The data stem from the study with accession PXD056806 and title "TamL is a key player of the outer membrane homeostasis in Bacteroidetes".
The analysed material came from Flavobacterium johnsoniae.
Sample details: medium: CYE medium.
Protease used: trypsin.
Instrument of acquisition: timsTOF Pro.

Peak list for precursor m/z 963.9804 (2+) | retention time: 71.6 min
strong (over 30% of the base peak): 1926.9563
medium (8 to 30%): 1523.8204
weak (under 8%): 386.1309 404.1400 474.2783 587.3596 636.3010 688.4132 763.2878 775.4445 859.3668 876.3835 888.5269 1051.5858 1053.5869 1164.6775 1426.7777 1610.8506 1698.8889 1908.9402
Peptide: NDSSPDFLYLSTIGNKR
Match confidence: very strong
Mods: none | Elemental formula: C84H131N23O29 | Monoisotopic mass: 1925.9483 Da | Matched intensity: 93% | Cleavages seen: 10 of 16 | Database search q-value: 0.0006 | Neutral mass: 1925.946 Da
Ion assignments: y4 = 474.2783 | y5 = 587.3596 | y6 = 688.4132 | y7 = 775.4445 | y8 = 888.5269 | y9 = 1051.5858 | y10 = 1164.6775 | y12 = 1426.7777 | y13 = 1523.8204 | y14 = 1610.8506 | b4 = 404.1400 | b7 = 763.2878 | b8 = 876.3835 | b4-18 = 386.1309 | precursor = 1926.9563 | PDFLY internal = 636.3010